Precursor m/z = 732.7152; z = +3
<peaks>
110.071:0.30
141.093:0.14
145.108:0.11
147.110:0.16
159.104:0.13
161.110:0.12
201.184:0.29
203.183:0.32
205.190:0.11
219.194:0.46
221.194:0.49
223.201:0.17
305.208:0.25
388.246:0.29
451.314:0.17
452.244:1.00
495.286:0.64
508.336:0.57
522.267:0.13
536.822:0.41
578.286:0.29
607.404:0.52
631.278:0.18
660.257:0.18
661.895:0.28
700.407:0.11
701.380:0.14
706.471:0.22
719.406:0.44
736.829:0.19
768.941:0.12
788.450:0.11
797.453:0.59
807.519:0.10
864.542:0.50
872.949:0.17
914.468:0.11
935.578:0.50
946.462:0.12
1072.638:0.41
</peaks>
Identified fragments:
451.314 → y1
508.336 → y2
607.404 → y3
706.471 → y4
807.519 → y5
864.542 → y6
935.578 → y7
1072.638 → y8
536.822 → y8^2
661.895 → y10^2
719.406 → y11^2
768.941 → y12^2
797.453 → y13^2
872.949 → y14^2
452.244 → b1
660.257 → b3
631.278 → b8^2
788.450 → y13-H2O^2
736.829 → b11-H2O^2
110.071 → imm H
Plausible peptides: {"[iTRAQ8plex]-M[Oxidation]C[Trioxidation]GVDHIHAGTVVGK[iTRAQ8plex]": "strong, 90%"}
Modified residues: an iTRAQ 8-plex tag on the N-terminus, oxidation on M1, trioxidation on C2 and an iTRAQ 8-plex tag on K15 | Molecular formula: C78[13C]14H154N26[15N]2O29S2 | Precursor mass error: -2.3 ppm | Bond coverage: 13 of 14 | Precursor neutral mass: 2195.124 Da

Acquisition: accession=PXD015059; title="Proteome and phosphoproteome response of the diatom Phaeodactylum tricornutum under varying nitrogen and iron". This sample is of Phaeodactylum tricornutum origin. Sample conditions: material: cells. Digestion: trypsin. Analysis was carried out on LTQ Orbitrap Velos.